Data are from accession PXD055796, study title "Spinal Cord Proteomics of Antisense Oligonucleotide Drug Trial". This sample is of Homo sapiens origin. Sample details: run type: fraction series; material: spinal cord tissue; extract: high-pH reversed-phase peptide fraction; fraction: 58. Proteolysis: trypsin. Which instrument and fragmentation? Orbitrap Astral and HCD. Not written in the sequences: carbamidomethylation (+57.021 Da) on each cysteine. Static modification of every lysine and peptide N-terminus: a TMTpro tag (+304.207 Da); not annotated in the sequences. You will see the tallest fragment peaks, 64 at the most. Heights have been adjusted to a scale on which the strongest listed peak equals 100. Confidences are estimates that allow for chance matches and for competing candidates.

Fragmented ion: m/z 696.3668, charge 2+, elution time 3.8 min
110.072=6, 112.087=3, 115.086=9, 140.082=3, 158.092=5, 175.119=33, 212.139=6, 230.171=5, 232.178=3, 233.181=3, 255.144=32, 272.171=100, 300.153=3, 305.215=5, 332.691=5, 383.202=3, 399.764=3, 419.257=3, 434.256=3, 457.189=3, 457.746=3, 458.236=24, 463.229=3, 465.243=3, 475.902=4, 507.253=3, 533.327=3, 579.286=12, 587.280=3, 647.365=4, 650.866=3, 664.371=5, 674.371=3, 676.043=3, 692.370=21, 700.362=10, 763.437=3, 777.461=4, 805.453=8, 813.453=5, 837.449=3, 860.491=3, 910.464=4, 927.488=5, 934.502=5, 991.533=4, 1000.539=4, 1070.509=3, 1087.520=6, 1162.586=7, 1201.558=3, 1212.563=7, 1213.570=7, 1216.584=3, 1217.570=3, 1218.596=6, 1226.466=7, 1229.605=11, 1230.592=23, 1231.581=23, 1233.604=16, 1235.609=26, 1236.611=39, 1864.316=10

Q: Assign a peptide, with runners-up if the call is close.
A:
1. CNLLEGEPR (almost certain, 99%)

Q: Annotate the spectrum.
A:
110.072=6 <unknown>, 112.087=3 <imm R-NH3>, 115.086=9 <unknown>, 140.082=3 <unknown>, 158.092=5 <y1-NH3>, 175.119=33 <y1>, 212.139=6 <unknown>, 230.171=5 <unknown>, 232.178=3 <unknown>, 233.181=3 <unknown>, 255.144=32 <y2-NH3>, 272.171=100 <y2>, 300.153=3 <LEG internal>, 305.215=5 <cleaved tag>, 332.691=5 <unknown>, 383.202=3 <y3-H2O>, 399.764=3 <unknown>, 419.257=3 <unknown>, 434.256=3 <unknown>, 457.189=3 <unknown>, 457.746=3 <unknown>, 458.236=24 <y4>, 463.229=3 <unknown>, 465.243=3 <b1>, 475.902=4 <unknown>, 507.253=3 <unknown>, 533.327=3 <unknown>, 579.286=12 <b2>, 587.280=3 <y5>, 647.365=4 <unknown>, 650.866=3 <unknown>, 664.371=5 <a3>, 674.371=3 <b3-H2O>, 676.043=3 <unknown>, 692.370=21 <b3>, 700.362=10 <y6>, 763.437=3 <unknown>, 777.461=4 <a4>, 805.453=8 <b4>, 813.453=5 <y7>, 837.449=3 <unknown>, 860.491=3 <unknown>, 910.464=4 <y8-NH3>, 927.488=5 <y8>, 934.502=5 <b5>, 991.533=4 <b6>, 1000.539=4 <unknown>, 1070.509=3 <unknown>, 1087.520=6 <unknown>, 1162.586=7 <unknown>, 1201.558=3 <unknown>, 1212.563=7 <unknown>, 1213.570=7 <unknown>, 1216.584=3 <unknown>, 1217.570=3 <unknown>, 1218.596=6 <unknown>, 1226.466=7 <unknown>, 1229.605=11 <unknown>, 1230.592=23 <unknown>, 1231.581=23 <unknown>, 1233.604=16 <unknown>, 1235.609=26 <unknown>, 1236.611=39 <unknown>, 1864.316=10 <unknown>

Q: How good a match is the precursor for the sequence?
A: The m/z calculates to 696.3672, so the error is -0.6 ppm.

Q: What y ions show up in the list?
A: y1, y2, y4, y5, y6, y7 and y8.

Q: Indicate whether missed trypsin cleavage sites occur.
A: Missed sites: 0.